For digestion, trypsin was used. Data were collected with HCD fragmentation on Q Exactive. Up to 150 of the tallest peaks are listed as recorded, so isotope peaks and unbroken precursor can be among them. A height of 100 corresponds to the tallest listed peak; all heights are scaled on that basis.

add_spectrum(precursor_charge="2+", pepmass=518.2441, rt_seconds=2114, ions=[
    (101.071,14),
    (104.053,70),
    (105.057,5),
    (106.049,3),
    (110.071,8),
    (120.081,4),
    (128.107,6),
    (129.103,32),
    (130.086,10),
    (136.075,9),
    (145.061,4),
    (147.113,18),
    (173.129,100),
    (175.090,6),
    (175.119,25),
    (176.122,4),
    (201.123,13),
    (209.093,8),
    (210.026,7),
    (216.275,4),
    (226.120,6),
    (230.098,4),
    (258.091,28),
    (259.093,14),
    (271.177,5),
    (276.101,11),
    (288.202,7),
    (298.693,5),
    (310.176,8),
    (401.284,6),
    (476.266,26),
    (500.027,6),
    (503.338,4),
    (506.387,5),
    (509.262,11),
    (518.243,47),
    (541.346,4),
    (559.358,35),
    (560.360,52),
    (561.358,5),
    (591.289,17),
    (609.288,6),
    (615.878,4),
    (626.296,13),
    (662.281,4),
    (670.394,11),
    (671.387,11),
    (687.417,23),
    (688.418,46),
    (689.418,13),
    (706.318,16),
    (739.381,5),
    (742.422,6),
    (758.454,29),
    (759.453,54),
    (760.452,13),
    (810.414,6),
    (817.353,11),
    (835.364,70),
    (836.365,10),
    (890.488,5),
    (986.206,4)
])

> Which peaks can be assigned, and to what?
175.119 y1 | 288.202 y2 | 476.266 y4 | 591.289 y5 | 706.318 y6 | 835.364 y7 | 201.123 b2 | 271.177 y2-NH3 | 817.353 y7-H2O | 173.129 a2 | 518.243 prec(2+) | 104.053 imm(M) | 105.057 imm(M) isotope | 176.122 y1 isotope | 836.365 y7 isotope

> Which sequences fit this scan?
TVEDN[Deamidated]GMLR [secure]

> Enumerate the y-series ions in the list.
y1, y2, y4, y5, y6 and y7.

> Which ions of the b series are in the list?
b2.

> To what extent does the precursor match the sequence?
The computed m/z is 518.2424; the error is therefore +3.3 ppm.

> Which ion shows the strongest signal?
mz=173.129; ion=a2; description=the first 2 residues (TV), charge 1+, minus CO